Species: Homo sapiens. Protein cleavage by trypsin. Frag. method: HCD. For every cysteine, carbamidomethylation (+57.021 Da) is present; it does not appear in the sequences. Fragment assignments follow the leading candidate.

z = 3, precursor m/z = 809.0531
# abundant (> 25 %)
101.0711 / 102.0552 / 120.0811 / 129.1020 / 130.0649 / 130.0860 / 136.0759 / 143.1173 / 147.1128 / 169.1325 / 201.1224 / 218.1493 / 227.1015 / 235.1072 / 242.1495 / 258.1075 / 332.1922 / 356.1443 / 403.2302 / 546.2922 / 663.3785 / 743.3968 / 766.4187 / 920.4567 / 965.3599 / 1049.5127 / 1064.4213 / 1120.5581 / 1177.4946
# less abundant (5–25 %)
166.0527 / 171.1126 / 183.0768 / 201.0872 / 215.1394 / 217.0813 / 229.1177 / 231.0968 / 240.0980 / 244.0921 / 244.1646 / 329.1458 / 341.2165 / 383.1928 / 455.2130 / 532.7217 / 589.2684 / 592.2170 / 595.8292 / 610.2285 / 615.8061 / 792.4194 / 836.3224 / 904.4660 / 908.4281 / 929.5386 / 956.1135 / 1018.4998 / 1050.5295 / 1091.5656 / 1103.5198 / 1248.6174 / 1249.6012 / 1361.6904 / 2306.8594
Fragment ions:
mz,ion
147.1128,y1 +K
218.1493,y2 +A
332.1922,y3 +N
403.2302,y4 +A
663.3785,y6 +FL
792.4194,y7 +E
1049.5127,y9 +EQ
1120.5581,y10 +A
1248.6174,y11 +Q
1361.6904,y12 +L
235.1072,b2 +YA
610.2285,b6
836.3224,b8 +PE
965.3599,b9 +E
1064.4213,b10 +V
129.1020,y1-H2O
130.0860,y1-NH3
201.1224,y2-NH3
1103.5198,y10-NH3
615.8061,y11-H2O++
592.2170,b6-H2O
183.0768,int(AE-H2O)
201.0872,int(AE)
227.1015,int(PE)
229.1177,int(EV)
240.0980,int(EQ-H2O)
242.1495,int(LQ)
258.1075,int(EQ)
329.1458,int(QAE)
341.2165,int(VLQ)
356.1443,int(PEE)
455.2130,int(PEEV)
101.0711,immonium Q
102.0552,immonium E
120.0811,immonium F
136.0759,immonium Y
Suggested sequence: YAACGSPEEVLQAEQEFLANAK, high, 99%
Chemical formula: C105H161N27O37S
Mass error: +4.4 ppm
Intensity explained: 67%
Residues whose order the peaks leave open: Y1-A2, A3-S6, P7-E8, E14-Q15, F17-L18